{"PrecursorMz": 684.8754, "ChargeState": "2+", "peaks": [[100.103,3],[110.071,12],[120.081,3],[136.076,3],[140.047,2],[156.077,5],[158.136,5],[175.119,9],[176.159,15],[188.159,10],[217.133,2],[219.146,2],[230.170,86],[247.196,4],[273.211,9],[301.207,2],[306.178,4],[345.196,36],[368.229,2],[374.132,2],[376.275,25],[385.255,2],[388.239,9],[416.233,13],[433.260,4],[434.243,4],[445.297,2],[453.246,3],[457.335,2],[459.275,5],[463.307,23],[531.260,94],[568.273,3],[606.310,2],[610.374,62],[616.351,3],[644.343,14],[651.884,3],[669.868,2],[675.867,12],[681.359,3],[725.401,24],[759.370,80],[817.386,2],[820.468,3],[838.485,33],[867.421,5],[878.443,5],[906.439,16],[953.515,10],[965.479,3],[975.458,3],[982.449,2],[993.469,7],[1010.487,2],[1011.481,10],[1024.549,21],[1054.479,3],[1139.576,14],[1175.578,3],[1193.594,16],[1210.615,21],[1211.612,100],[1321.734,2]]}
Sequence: [TMT6plex]-DADIDFSK[TMT6plex] - very strong, 99%
Formula: C55[13C]8H99N11[15N]2O20
Theoretical neutral mass: 1367.7338 Da
Error: +1.8 ppm
Bond coverage: 7 of 7
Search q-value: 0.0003
Protein's organism: Nematostella vectensis
Matched peaks: Imm-F = 120.08 | intact tag = 230.17 | b1 = 345.20 | y1 = 376.28 | a2 = 388.24 | b2 = 416.23 | y2-H2O = 445.30 | y2 = 463.31 | b3 = 531.26 | y3 = 610.37 | a4 = 616.35 | b4 = 644.34 | parent-H2O++ = 675.87 | y4 = 725.40 | b5 = 759.37 | y5-H2O = 820.47 | y5 = 838.49 | a6 = 878.44 | b6 = 906.44 | y6 = 953.52 | a7 = 965.48 | b7-H2O = 975.46 | b7 = 993.47 | y7 = 1024.55

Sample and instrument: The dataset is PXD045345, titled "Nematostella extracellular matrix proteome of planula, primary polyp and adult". Species of origin: Nematostella vectensis. Sample details: material: decellularized mesoglea (extracellular matrix). Protein cleavage by trypsin. Source instrument: Q Exactive.